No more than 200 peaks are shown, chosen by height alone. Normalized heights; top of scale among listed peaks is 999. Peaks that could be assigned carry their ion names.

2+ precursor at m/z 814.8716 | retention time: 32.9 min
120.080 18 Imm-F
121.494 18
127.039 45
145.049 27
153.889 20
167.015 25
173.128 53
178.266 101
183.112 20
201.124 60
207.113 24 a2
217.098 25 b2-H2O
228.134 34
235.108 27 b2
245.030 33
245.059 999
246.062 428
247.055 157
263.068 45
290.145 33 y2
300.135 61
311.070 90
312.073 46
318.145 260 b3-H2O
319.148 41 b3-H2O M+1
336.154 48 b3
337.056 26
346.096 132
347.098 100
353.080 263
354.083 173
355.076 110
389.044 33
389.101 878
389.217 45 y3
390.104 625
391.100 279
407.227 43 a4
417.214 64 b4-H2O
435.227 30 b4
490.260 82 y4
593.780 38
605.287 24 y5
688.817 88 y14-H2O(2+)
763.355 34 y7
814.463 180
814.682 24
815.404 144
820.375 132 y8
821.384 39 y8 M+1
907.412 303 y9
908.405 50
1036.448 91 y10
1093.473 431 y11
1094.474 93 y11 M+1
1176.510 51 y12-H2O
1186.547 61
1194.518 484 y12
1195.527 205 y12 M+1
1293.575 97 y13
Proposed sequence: FSTVTGESGSADTVRD 0.99
Modified residues: none
Precursor error: -2.4 ppm
Share of listed intensity explained: 34%
Bond coverage: 12 of 15
Protein's organism: Mus musculus
Peptide ends: one end was not made by the enzyme

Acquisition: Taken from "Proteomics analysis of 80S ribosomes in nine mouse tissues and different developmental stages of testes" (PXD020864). Source organism: Mus musculus. For digestion, trypsin was used. Data were collected with HCD fragmentation on Orbitrap Fusion Lumos.